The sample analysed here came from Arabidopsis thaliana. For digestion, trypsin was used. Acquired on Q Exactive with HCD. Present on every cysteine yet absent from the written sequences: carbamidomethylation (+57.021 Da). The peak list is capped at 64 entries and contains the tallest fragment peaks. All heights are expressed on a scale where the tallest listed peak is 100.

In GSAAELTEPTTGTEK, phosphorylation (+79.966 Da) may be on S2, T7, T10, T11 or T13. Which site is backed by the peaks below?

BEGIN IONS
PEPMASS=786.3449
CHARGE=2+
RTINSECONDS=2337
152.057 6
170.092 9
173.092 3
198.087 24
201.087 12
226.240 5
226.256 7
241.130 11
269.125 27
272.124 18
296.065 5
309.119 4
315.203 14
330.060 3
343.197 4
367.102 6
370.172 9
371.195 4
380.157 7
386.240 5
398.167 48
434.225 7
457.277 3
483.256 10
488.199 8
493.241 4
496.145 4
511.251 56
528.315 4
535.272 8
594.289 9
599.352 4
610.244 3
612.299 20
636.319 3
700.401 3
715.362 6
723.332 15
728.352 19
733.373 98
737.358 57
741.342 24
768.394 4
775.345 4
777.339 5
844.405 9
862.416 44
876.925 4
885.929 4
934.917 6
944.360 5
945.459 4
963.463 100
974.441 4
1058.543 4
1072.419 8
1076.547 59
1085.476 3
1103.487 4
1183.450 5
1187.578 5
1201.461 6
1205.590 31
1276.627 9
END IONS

The site turns out to be S2: GS[Phospho]AAELTEPTTGTEK. What is seen for y9 at 963.463, y10 at 1076.547 and y11 at 1205.590 fits S2 and does not fit T7. S2, not T10, is consistent with y7 at 733.373, y9 at 963.463 and y10 at 1076.547. Ion(s) y7 at 733.373, y9 at 963.463 and y10 at 1076.547: match for S2, no match for T11.

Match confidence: 99%
Marked peaks:
y4	434.225
y5	535.272
y6	636.319
y7	733.373
y8	862.416
y9	963.463
y10	1076.547
y11	1205.590
y12	1276.627
b3	296.065
b4	367.102
b5	496.145
y7-18	715.362
y8-18	844.405
y9-18	945.459
y10-18	1058.543
y11-18	1187.578
y11-18^2	594.289
b3-98	198.087
b4-98	269.125
b5-98	398.167
b6-98	511.251
b7-98	612.299
b8-98	741.342
precursor-98^2	737.358
precursor-18^2	777.339
internal-AE-28	173.092
internal-AE	201.087
internal-AAE	272.124